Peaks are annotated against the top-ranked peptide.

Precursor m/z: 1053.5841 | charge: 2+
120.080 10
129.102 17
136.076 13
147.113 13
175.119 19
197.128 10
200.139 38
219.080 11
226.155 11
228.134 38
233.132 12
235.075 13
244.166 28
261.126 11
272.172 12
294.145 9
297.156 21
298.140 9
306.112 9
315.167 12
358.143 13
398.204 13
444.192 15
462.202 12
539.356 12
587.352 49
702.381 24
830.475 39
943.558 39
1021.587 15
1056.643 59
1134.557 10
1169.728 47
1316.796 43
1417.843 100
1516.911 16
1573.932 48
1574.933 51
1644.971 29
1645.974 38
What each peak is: y1 +R = 175.119; y5 = 587.352; y6 +D = 702.381; y7 +K = 830.475; y8 +I = 943.558; y9 +I = 1056.643; y10 +I = 1169.728; y11 +F = 1316.796; y12 +T = 1417.843; y13 +V = 1516.911; y14 +G = 1573.932; y15 +A = 1644.971; b2 +NL = 228.134; b3 +S = 315.167; b4 +M[Oxidation] = 462.202; b3-H2O = 297.156; b3-NH3 = 298.140; b4-CH4SO = 398.204; b4-H2O = 444.192; a2 = 200.139; parent-CH4SO++ = 1021.587; internal M[Oxidation]A = 219.080; internal SM[Oxidation] = 235.075; internal SM[Oxidation]A = 306.112; immonium F = 120.080; y14 iso1 = 1574.933; y15 iso1 = 1645.974
Best match: NLSM[Oxidation]AGVTFIIIKDE[Methyl]VLGR
Assignment confidence: 85%
Not ruled out: something unlisted - 15%
Elemental formula: C94H160N24O28S
Theoretical neutral mass: 2105.1555 Da
Mass error: -0.9 ppm
Matched intensity: 83%
Backbone bonds with an ion: 14 of 18
Source protein: Phosphoserine aminotransferase (serC, A0A2D3L5L3)
Species: Prevotella intermedia

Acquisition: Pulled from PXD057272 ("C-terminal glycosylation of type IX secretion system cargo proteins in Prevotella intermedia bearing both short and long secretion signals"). Biological source: Prevotella intermedia ATCC 25611 = DSM 20706. Recorded for this sample: strain: ATCC 25611; medium: brain-heart infusion and tryptic soy broth with hemin, vitamin K and cysteine; time: 24 h growth. The digest was prepared with trypsin. The mass spectrometer was Orbitrap Fusion Lumos.